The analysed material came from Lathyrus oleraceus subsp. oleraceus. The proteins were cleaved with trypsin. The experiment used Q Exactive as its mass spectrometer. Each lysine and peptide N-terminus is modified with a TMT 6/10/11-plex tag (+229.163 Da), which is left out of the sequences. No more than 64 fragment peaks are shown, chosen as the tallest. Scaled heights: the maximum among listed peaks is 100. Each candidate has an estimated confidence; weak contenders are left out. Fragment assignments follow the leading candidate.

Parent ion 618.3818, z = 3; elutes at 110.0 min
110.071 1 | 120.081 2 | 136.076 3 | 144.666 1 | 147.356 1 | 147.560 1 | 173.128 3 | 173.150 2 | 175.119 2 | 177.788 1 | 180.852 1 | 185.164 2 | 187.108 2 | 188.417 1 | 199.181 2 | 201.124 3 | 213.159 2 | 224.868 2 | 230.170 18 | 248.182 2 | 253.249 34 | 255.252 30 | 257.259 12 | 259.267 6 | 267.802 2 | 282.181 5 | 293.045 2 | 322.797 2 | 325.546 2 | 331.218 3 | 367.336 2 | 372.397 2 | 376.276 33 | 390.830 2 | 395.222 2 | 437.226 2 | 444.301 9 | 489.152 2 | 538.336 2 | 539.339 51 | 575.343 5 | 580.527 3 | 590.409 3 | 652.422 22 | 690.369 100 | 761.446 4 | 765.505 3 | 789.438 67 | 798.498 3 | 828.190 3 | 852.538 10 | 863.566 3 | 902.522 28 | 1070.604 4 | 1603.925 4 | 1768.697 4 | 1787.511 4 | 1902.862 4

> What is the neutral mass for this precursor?
1852.124 Da = 3 × (m/z − 1.00728).

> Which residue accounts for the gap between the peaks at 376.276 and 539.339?
Delta = 163.063; match: tyrosine (Y) (residue mass 163.063).

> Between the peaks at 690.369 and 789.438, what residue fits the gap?
Spacing 99.069 -> valine (V), residue mass 99.068.

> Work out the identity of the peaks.
376.276 y(1)+, 539.339 y(2)+, 652.422 y(3)+, 765.505 y(4)+, 852.538 y(5)+, 331.218 b(1)+, 444.301 b(2)+, 575.343 b(3)+, 690.369 b(4)+, 789.438 b(5)+, 902.522 b(6)+, 1070.604 b(8)-H2O+, 761.446 a(5)+, 173.128 int(SL-CO), 185.164 int(VL-CO), 187.108 int(VS), 201.124 int(SL), 213.159 int(VL), 136.076 imm Y, 230.170 intact tag

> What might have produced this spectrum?
TLMDVLVSLIYK (confidence 99%)